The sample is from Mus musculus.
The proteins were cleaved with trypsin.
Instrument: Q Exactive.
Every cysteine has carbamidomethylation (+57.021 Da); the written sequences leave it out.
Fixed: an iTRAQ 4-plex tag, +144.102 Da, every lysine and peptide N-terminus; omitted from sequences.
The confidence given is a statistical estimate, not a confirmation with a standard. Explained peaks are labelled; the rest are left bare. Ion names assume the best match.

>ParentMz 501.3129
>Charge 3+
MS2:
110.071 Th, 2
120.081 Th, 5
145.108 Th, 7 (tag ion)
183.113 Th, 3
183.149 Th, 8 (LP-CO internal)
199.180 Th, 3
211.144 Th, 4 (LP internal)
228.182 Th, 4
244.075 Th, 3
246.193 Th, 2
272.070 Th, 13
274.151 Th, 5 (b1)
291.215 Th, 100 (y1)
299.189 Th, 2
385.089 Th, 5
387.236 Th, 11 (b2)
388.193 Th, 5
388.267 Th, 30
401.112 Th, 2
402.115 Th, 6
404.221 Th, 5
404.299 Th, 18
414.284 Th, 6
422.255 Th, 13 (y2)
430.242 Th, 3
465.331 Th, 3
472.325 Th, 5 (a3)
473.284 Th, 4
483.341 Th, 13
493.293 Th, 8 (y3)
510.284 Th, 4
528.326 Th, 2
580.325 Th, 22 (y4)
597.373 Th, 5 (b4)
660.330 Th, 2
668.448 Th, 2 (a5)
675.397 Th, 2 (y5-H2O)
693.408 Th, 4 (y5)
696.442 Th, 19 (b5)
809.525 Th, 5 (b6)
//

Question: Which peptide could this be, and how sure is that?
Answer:
1. ELLPVLISAMK (confidence 99%)

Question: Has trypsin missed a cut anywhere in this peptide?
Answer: There are none.

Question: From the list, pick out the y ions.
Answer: y1, y2, y3, y4 and y5.

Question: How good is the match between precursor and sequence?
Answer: Using the theoretical m/z of 501.3137, one obtains an error of -1.6 ppm.

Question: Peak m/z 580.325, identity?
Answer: The peak at m/z 580.325 is y4: the last 4 residues (SAMK), charge 1+.